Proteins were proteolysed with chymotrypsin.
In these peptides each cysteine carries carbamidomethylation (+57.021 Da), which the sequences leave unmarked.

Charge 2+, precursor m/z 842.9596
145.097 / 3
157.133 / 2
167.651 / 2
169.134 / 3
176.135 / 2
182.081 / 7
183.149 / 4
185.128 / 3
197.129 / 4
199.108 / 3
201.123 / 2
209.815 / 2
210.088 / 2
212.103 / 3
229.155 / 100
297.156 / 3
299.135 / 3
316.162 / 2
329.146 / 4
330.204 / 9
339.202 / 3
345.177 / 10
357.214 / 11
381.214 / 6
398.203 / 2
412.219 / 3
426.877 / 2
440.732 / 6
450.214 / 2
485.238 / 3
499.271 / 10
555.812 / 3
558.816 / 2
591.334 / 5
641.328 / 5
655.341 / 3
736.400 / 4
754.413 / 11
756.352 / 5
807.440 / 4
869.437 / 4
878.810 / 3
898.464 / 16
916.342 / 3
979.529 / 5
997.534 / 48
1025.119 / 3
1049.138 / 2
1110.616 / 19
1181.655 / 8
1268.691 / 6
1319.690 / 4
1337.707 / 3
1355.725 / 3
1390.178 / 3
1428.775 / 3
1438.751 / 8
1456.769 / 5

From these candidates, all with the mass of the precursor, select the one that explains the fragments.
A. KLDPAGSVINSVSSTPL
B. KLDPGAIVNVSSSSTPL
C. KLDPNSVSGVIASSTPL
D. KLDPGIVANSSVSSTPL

Answer: C
Ion matches (b and y): 8 for A, 8 for B, 15 for C and 8 for D.

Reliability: 99%
Annotation: 157.133 [int(IA-28)], 185.128 [int(IA)], 199.108 [int(TP)], 212.103 [int(PN)], 229.155 [y2], 299.135 [int(PNS)], 330.204 [y3], 339.202 [b3-18], 357.214 [b3], 398.203 [int(PNSV)], 412.219 [b8-18^2+], 440.732 [b9-18^2+], 485.238 [int(PNSVS)], 499.271 [b10^2+], 555.812 [b11^2+], 591.334 [b12^2+], 655.341 [b6], 736.400 [b7-18], 754.413 [b7], 898.464 [b9], 979.529 [b10-18], 997.534 [b10], 1110.616 [b11], 1181.655 [b12], 1268.691 [b13], 1337.707 [b14-18], 1355.725 [b14], 1428.775 [a15], 1438.751 [b15-18], 1456.769 [b15]